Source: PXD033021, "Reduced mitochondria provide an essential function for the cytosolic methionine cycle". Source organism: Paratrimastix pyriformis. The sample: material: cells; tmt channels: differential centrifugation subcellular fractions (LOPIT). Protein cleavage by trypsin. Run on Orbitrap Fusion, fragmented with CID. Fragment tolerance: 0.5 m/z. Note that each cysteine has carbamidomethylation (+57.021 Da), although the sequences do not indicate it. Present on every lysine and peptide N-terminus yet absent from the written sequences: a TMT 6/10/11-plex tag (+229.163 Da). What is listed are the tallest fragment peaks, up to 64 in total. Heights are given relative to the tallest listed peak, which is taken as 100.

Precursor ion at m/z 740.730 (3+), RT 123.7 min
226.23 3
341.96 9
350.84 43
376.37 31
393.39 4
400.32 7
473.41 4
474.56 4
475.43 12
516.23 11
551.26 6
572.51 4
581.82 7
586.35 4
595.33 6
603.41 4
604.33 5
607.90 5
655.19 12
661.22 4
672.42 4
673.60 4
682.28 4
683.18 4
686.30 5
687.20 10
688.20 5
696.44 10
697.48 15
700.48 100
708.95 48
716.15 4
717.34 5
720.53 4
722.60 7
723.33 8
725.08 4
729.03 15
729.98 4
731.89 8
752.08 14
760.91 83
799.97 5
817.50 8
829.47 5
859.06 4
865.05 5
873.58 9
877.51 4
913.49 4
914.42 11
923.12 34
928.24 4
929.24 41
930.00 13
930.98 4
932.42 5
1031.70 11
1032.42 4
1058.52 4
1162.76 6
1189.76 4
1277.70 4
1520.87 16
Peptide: GIW[Trp->Kynurenin]AGVDVMDNEPQVK (fairly confident, 85%)
Modifications: oxidation to kynurenine on W3
Elemental formula: C92[13C]8H160N22[15N]2O30S
Calculated monoisotopic mass: 2219.1662 Da
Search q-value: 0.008
Source protein: Phosphoglycerate dehydrogenase (PAPYR_6384, A0ABQ8UHT1)
Residues: 275-290
Species: Paratrimastix pyriformis
Ion assignments:
226.23 3 ?
341.96 9 y4-H2O++
350.84 43 y4++
376.37 31 y1
393.39 4 ?
400.32 7 b2
473.41 4 ?
474.56 4 ?
475.43 12 y2
516.23 11 b8++
551.26 6 ?
572.51 4 ?
581.82 7 b9++
586.35 4 ?
595.33 6 y8++
603.41 4 y3
604.33 5 ?
607.90 5 ?
655.19 12 ?
661.22 4 ?
672.42 4 ?
673.60 4 ?
682.28 4 ?
683.18 4 ?
686.30 5 ?
687.20 10 ?
688.20 5 ?
696.44 10 b11++
697.48 15 ?
700.48 100 y4
708.95 48 ?
716.15 4 ?
717.34 5 ?
720.53 4 ?
722.60 7 ?
723.33 8 ?
725.08 4 ?
729.03 15 ?
729.98 4 ?
731.89 8 ?
752.08 14 y11++ or b12-H2O++
760.91 83 b12++
799.97 5 ?
817.50 8 b6
829.47 5 y5
859.06 4 ?
865.05 5 ?
873.58 9 b14++
877.51 4 ?
913.49 4 ?
914.42 11 ?
923.12 34 b15++
928.24 4 ?
929.24 41 ?
930.00 13 ?
930.98 4 ?
932.42 5 ?
1031.70 11 b8
1032.42 4 ?
1058.52 4 y7
1162.76 6 b9
1189.76 4 y8
1277.70 4 b10
1520.87 16 b12